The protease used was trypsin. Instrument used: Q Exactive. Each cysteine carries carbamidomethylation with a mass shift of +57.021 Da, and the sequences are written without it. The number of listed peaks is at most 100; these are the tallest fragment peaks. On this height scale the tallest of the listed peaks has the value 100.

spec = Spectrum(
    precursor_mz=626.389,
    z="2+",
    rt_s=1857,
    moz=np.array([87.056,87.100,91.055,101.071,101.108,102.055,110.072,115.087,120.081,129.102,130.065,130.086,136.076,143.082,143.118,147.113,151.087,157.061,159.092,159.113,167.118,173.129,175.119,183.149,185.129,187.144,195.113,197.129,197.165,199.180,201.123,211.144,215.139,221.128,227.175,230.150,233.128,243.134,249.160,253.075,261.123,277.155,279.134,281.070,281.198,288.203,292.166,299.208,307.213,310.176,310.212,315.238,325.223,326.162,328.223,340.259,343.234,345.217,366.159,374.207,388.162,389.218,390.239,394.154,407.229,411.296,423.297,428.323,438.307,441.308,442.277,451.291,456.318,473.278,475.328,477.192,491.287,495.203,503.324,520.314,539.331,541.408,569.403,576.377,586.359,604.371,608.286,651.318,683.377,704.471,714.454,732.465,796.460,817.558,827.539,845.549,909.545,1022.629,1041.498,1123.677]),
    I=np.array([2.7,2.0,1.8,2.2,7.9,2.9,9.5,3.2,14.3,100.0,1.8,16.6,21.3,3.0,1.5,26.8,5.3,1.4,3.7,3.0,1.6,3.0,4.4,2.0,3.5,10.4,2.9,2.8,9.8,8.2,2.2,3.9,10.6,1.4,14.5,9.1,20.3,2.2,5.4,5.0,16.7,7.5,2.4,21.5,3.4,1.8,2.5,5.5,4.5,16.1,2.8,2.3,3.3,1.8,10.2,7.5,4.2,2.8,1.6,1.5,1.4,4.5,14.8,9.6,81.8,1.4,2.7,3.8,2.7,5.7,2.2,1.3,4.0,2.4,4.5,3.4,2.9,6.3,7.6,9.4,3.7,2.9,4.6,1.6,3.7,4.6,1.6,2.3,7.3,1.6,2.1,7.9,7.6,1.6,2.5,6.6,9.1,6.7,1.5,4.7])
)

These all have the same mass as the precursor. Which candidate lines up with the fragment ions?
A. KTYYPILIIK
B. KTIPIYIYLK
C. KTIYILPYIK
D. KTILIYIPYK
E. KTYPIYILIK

Select D (KTILIYIPYK). Match counts for b and y ions: 4 for A, 6 for B, 8 for C, 15 for D and 5 for E.

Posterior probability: 99%
Fragment ions:
- 101.108: a1
- 129.102: y1-H2O
- 130.086: y1-NH3
- 136.076: imm Y
- 147.113: y1
- 230.150: b2
- 292.166: y2-H2O
- 310.176: y2
- 310.212: int(TIL-H2O)
- 315.238: a3
- 325.223: b3-H2O
- 328.223: int(TIL)
- 340.259: int(ILI)
- 343.234: b3
- 374.207: int(YIP)
- 389.218: y3-H2O
- 390.239: int(LIY)
- 407.229: y3
- 428.323: a4
- 438.307: b4-H2O
- 441.308: int(TILI)
- 456.318: b4
- 503.324: int(ILIY)
- 520.314: y4
- 541.408: a5
- 569.403: b5
- 683.377: y5
- 704.471: a6
- 714.454: b6-H2O
- 732.465: b6
- 796.460: y6
- 817.558: a7
- 827.539: b7-H2O
- 845.549: b7
- 909.545: y7
- 1022.629: y8
- 1123.677: y9